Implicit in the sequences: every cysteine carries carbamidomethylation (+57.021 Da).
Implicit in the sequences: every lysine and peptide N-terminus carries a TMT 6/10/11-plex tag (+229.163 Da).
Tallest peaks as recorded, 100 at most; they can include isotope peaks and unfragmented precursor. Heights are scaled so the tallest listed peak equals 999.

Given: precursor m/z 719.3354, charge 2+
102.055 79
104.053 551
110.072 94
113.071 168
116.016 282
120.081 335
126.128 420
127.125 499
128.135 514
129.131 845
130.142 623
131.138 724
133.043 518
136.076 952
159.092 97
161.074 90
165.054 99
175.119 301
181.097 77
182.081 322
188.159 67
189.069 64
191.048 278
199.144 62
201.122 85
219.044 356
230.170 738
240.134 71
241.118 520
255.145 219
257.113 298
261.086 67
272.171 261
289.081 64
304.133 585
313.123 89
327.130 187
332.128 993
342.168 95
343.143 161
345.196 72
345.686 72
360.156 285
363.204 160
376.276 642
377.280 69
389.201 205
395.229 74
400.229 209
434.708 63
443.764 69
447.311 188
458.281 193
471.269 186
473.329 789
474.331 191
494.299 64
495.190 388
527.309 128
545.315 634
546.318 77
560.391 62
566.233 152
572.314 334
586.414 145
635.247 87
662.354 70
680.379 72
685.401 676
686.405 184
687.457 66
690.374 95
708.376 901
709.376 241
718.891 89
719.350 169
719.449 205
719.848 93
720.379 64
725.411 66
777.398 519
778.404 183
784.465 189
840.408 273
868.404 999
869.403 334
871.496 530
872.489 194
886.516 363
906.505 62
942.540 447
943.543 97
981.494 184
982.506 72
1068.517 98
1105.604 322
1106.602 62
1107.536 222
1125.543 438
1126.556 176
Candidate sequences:
  DLSYCLSGMY | secure
Modified residues: only the fixed ones
Molecular formula: C60[13C]4H97N12[15N]O20S2
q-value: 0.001
From protein: Heterogeneous nuclear ribonucleoprotein F (Hnrnpf, Q9Z2X1)
Observed mass: 1436.656 Da
Residues whose order the peaks leave open: none
Peak identities: 182.081: y1, 313.123: y2, 345.196: b1, 458.281: b2, 545.315: b3, 708.376: b4, 868.404: b5, 981.494: b6, 1068.517: b7, 1125.543: b8, 527.309: b3-H2O, 690.374: b4-H2O, 1107.536: b8-H2O, 680.379: a4, 840.408: a5, 104.053: M immonium, 133.043: C(cam) immonium, 136.076: Y immonium, 230.170: tag ion, 126.128: reporter, 127.125: reporter, 128.135: reporter, 129.131: reporter, 130.142: reporter, 131.138: reporter, 546.318: b3 isotope, 709.376: b4 isotope, 869.403: b5 isotope, 982.506: b6 isotope, 1126.556: b8 isotope

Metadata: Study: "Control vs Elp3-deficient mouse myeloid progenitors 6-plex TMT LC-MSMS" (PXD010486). In terms of species, the sample is from Mus musculus. Sample details: material: bone marrow myeloid progenitor cells (Lineage- Sca1- Kit+); genotypes mixed: control (Elp3 floxed) and Elp3-deficient (Elp3 floxed vav-iCre), 3 each. For digestion, trypsin was used. Instrument: Q Exactive.